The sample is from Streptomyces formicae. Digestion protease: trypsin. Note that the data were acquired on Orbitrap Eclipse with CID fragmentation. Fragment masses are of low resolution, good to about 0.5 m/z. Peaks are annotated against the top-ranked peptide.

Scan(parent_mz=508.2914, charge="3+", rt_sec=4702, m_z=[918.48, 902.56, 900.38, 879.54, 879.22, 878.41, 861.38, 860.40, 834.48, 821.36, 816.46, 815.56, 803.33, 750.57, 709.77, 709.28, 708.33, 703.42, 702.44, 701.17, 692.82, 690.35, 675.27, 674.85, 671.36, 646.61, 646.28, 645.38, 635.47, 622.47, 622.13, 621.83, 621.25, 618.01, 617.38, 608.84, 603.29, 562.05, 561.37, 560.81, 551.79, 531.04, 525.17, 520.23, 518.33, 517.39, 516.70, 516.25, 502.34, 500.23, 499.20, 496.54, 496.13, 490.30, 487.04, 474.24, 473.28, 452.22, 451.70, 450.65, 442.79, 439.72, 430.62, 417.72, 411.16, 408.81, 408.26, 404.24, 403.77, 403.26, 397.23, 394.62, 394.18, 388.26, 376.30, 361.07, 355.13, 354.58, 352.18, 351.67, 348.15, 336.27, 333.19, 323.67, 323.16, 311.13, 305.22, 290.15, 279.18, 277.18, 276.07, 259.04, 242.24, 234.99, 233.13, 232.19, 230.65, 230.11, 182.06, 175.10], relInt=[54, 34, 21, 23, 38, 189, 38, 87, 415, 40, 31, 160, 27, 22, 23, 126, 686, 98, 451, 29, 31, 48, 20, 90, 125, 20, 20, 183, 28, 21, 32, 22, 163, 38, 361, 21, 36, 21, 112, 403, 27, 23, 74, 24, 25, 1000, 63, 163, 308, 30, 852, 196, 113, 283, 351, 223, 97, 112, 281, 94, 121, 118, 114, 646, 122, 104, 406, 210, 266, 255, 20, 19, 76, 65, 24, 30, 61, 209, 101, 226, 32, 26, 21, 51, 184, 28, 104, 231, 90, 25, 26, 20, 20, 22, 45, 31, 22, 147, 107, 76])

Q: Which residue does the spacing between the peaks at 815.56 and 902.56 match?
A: For a gap of 87.00, the match is serine (S), with residue mass 87.03.

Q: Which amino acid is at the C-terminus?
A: Arginine, R.

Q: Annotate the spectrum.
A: y1 +R at 175.10; y2 +D at 290.15; y3 +I at 403.26; y4 +A at 474.24; y5 +M(ox) at 621.25; y5 2+ at 311.13; y6 +S at 708.33; y6 2+ at 354.58; y7 +L at 821.36; y7 2+ at 411.16; y8 +G at 878.41; y8 2+ at 439.72; b2 +(tmtpro)-VI at 517.39; b3 +Q at 645.38; b4 +G at 702.44; b5 +L at 815.56; b5 2+ at 408.26; b6 +S at 902.56; b6 2+ at 451.70; b10 2+ at 674.85; y8-H2O at 860.40; b6-H2O 2+ at 442.79; b7-H2O 2+ at 516.25; a1 at 376.30; a3 or b9 2+ at 617.38; parent-H2O 3+ at 502.34; b2 M+1 at 518.33; b3 M+1 at 646.28; b4 M+1 at 703.42; y6 M+1 at 709.28; b5 M+1 at 816.46; y8 M+1 at 879.22

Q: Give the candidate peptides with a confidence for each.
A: {"(tmtpro)-VIQGLSM(ox)AIDR": 0.99}

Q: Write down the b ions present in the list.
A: b2, b3, b4, b5, b6 and b10.